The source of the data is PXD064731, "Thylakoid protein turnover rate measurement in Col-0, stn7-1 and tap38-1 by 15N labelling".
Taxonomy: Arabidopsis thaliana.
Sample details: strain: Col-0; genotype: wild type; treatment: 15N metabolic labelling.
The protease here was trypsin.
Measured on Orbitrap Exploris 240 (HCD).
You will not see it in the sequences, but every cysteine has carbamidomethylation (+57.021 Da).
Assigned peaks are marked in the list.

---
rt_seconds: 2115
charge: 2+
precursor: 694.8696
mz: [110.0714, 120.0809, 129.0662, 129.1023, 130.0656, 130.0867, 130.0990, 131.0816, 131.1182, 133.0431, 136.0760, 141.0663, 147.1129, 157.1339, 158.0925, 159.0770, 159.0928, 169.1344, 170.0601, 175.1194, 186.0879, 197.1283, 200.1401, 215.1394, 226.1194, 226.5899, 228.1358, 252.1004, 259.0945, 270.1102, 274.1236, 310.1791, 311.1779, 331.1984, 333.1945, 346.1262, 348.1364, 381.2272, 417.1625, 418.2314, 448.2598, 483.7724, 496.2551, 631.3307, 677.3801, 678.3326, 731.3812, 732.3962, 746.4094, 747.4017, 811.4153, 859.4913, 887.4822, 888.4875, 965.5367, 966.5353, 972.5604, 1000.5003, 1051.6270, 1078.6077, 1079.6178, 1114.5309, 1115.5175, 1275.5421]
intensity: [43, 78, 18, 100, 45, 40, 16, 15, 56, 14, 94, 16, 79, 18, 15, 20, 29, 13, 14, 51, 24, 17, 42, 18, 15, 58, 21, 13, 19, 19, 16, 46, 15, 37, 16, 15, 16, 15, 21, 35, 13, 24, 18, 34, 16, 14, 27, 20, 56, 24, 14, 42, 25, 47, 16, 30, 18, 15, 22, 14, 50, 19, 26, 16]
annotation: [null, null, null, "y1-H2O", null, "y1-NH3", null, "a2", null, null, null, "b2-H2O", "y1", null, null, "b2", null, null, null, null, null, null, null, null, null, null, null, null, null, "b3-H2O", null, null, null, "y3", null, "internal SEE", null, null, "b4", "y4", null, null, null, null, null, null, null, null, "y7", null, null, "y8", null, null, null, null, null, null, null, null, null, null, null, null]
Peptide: ASEELISQISPSK
Probability: 99%
Other candidates: none
Chemical formula: C59H101N15O23 | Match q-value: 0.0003 | Measured neutral mass: 1387.725 Da